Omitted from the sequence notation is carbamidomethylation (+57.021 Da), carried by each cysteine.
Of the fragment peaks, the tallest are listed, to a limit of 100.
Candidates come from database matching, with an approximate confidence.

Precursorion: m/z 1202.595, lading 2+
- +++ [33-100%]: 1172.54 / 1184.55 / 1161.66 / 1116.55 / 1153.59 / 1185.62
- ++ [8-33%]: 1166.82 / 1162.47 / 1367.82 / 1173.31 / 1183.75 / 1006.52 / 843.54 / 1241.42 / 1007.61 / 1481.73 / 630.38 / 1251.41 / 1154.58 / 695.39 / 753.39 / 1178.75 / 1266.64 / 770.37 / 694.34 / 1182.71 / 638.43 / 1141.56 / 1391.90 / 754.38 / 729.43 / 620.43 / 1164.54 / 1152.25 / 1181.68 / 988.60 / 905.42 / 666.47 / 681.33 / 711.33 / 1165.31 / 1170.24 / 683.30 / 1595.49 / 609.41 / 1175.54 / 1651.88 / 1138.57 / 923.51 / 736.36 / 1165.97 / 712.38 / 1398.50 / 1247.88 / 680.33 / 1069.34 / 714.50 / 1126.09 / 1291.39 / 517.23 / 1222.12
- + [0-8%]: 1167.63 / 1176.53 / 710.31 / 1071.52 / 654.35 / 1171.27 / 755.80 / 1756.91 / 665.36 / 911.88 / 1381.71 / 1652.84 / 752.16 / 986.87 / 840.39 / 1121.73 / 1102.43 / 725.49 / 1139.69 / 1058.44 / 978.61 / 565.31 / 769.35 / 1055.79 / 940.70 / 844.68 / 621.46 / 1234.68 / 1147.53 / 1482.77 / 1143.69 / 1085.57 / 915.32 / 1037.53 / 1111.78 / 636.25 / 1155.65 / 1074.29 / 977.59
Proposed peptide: ETM(ox)FLDGLNTLFYNVLDVQR, secure
Matched intensity: 25% | Organism: Equus caballus | Measured neutral mass: 2403.175 Da | Order not fixed by the main ion series: E1-F4, L5-D6, G7-L8, D17-R20
Fragment annotation: 517.23 (y4) | 630.38 (y5) | 729.43 (y6) | 843.54 (y7) | 1006.52 (y8) | 1153.59 (y9) | 1266.64 (y10) | 1367.82 (y11) | 1481.73 (y12) | 1651.88 (y14) | 940.70 (y16++) | 753.39 (b6) | 923.51 (b8) | 1037.53 (b9) | 1138.57 (b10) | 905.42 (b8-H2O) | 1234.68 (b11-NH3) | 1381.71 (b12-NH3) | 1756.91 (b15-H2O) | 844.68 (y7 isotope) | 1007.61 (y8 isotope) | 1139.69 (b10 isotope) | 1154.58 (y9 isotope) | 1482.77 (y12 isotope) | 1652.84 (y14 isotope)

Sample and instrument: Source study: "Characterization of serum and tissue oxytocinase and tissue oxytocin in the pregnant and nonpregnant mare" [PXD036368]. The analysed material came from Equus caballus. Proteins were cut into peptides with trypsin. The experiment used Orbitrap Fusion as its mass spectrometer. MS2 resolution: low (0.5 m/z tolerance).